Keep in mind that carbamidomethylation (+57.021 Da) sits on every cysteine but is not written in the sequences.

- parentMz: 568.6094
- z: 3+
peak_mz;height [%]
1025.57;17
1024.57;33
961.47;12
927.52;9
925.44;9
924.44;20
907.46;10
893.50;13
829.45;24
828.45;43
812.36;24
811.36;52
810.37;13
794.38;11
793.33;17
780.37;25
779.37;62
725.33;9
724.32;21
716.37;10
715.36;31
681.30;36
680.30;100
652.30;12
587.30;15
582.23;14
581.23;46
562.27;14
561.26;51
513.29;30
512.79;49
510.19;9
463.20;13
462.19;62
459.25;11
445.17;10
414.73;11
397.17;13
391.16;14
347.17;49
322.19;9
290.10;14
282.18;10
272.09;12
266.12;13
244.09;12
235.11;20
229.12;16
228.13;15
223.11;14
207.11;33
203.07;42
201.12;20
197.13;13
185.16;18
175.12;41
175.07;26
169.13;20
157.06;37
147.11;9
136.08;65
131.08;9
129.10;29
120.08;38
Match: not identified

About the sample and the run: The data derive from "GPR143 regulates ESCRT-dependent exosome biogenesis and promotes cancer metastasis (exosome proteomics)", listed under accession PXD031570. The biological material was derived from Homo sapiens. Conditions of this sample: strain: MCF7; material: exosomes. Which instrument? Q Exactive. Expect fragment mass errors of up to 0.5 m/z.